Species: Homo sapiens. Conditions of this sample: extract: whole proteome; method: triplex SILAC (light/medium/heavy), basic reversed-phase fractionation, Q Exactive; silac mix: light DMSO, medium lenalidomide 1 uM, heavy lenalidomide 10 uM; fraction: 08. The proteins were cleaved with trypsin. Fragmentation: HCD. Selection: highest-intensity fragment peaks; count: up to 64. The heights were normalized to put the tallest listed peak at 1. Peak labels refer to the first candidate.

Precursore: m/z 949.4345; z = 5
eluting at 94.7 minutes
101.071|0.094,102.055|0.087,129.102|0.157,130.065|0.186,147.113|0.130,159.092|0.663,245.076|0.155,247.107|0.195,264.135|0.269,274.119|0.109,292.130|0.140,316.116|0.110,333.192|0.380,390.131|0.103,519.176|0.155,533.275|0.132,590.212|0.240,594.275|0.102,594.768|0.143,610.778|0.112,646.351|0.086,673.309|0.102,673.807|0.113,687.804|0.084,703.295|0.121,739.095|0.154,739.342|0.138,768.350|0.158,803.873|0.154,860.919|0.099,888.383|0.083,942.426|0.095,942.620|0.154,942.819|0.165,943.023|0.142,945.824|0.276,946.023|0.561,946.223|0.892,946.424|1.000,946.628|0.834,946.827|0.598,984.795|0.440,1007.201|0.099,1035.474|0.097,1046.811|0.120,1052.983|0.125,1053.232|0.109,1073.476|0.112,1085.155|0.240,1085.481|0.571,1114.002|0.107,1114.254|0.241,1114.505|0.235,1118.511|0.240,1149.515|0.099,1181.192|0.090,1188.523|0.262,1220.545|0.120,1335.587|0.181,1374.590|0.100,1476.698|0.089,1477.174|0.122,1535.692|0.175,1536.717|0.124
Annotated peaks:
- y1, 147.113
- y2, 333.192
- y4, 533.275
- y5, 646.351
- y9, 1220.545
- y9^2+, 610.778
- y10, 1335.587
- y12, 1535.692
- y12^2+, 768.350
- y13^2+, 803.873
- y24^2+, 1476.698
- y24^3+, 984.795
- y26^3+, 1046.811
- y27^3+, 1085.155
- b2, 292.130
- y1-H2O, 129.102
- b2-H2O, 274.119
- b3-NH3, 390.131
- b4-NH3, 519.176
- b5-NH3, 590.212
- b6-NH3, 703.295
- b9-NH3, 1073.476
- b10-NH3, 1188.523
- b10-H2O^2+, 594.275
- b10-NH3^2+, 594.768
- b11-NH3, 1374.590
- b11-NH3^2+, 687.804
- a1, 101.071
- a2, 264.135
- precursor-H2O^5+, 945.824
- precursor-NH3^5+, 946.023
- int. DE, 245.076
- int. DEA, 316.116
- imm E, 102.055
- imm W, 159.092
- precursor-NH3^5+ M+1, 946.223
- precursor-NH3^5+ M+2, 946.424
- precursor-NH3^5+ M+3, 946.628
- y27^3+ M+1, 1085.481
Best hit: QYDEALNKQDWVDGEPTEAEKDFWELASLDC(cam)YNHLAEWK
How sure: fairly confident
Elemental formula: C212H300N52O71S
Monoisotopic mass: 4742.1184 Da
Matched intensity: 72%
Backbone bonds with an ion: 12 of 38
Protein: DNA-dependent protein kinase catalytic subunit (PRKDC, P78527)
Measured neutral mass: 4742.136 Da
Residues whose order the peaks leave open: Q1-Y2, D3-V12, G14-E15, P16-L26, S28-L29, C31-H34, A36-E37